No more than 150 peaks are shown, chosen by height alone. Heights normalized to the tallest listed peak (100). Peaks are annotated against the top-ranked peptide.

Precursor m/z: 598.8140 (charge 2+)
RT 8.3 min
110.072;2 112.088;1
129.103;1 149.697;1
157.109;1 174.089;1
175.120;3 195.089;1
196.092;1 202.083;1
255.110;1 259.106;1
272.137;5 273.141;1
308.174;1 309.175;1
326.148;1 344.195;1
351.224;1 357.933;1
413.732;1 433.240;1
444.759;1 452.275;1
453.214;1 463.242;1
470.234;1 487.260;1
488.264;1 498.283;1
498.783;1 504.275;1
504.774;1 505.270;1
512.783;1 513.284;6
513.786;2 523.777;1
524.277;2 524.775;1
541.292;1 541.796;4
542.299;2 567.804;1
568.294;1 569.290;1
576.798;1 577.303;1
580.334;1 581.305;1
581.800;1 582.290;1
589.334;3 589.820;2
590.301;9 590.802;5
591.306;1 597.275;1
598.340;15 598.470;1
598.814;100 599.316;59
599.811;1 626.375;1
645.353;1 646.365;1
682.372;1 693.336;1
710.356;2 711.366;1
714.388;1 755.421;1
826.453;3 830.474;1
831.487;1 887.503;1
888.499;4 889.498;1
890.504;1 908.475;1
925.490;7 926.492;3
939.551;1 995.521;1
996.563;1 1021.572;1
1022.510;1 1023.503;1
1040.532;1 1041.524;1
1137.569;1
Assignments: y1 +R = 175.120; y4 +PTN = 487.260; y6 +NI = 714.388; y8 +PN = 925.490; y8 2+ = 463.242; y9 +D = 1040.532; b2 +RD = 272.137; b6 = 710.356; b8 +PT = 908.475; b9 +N = 1022.510; y1-H2O = 157.109; y4-NH3 = 470.234; b2-NH3 = 255.110; b6-NH3 = 693.336; precursor-H2O 2+ = 589.820; precursor-NH3 2+ = 590.301; precursor 2+ = 598.814; int PNN = 326.148; imm(R-NH3) = 112.088; b2 M+1 = 273.141; y4 M+1 = 488.264; precursor-NH3 2+ M+1 = 590.802; precursor-NH3 2+ M+2 = 591.306; precursor 2+ M+1 = 599.316; b6 M+1 = 711.366; y8 M+1 = 926.492
Call: RDPNNIPTNR
Confidence in the match: 0.99
Other candidates: none in contention
Modified residues: none; Calculated mass: 1195.6058 Da; Share of listed intensity explained: 74%; Protein match: Fe-S oxidoreductase (SAMN02745219_00879, A0A1M6DAP5); Location: 73-82; Peptide ends: one end was not made by the enzyme; Order not fixed by the main ion series: P3-N4, N5-I6, P7-T8

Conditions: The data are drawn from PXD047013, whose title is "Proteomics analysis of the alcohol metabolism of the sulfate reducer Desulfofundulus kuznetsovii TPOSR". The biological material was derived from Desulfofundulus sp. TPOSR. Sample details: strain: TPOSR (DSM 110707); genome: GCF_011393055.1; material: cells; treatment: methanol (20 mM) as electron donor; time: mid-exponential phase. Proteolytic enzyme: trypsin. Tandem mass spectra were obtained on Orbitrap Exploris 480 by means of HCD fragmentation.